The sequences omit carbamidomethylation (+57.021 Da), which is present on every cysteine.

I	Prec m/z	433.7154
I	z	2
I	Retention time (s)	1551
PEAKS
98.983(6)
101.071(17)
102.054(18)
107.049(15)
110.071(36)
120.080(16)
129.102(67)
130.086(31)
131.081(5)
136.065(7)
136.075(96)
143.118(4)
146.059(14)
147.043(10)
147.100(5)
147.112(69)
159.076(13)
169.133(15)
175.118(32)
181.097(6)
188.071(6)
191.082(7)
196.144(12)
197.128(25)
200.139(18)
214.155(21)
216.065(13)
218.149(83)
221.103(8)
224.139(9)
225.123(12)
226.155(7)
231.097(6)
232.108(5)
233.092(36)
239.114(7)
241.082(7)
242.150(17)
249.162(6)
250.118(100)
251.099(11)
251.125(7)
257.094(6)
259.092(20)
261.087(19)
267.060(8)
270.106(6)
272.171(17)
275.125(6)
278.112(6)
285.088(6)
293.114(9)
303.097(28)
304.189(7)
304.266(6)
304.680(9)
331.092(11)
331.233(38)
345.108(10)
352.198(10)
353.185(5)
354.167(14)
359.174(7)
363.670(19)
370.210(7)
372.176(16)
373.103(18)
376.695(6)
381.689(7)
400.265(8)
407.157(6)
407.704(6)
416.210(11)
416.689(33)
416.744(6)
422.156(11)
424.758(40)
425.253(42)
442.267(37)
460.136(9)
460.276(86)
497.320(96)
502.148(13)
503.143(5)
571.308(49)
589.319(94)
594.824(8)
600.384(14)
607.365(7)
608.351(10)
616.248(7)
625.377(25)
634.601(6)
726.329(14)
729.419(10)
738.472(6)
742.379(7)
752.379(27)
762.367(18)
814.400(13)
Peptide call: NYEEIAK
Confidence: 0.99
Other possibilities: none close
Formula: C38H59N9O14; Calculated mass: 865.4181 Da; Species: Homo sapiens
Identified fragments: 147.112: y1, 218.149: y2, 331.233: y3, 460.276: y4, 589.319: y5, 752.379: y6, 376.695: y6(2+), 278.112: b2, 407.157: b3, 129.102: y1-H2O, 130.086: y1-NH3, 200.139: y2-H2O, 442.267: y4-H2O, 571.308: y5-H2O, 261.087: b2-NH3, 250.118: a2, 354.167: EEI-H2O internal, 372.176: EEI internal, 422.156: YEE internal, 102.054: E immonium, 136.075: Y immonium

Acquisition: The origin of the sample is Homo sapiens. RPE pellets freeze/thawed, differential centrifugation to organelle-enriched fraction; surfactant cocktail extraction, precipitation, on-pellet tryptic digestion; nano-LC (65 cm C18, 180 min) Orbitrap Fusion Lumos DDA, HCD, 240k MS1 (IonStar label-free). The sample: material: retinal pigment epithelium, organelle-enriched fraction; clinical group: no AMD (Minnesota Grading System stage 1). The peptides come from proteins digested with trypsin. Data were collected on Orbitrap Fusion Lumos.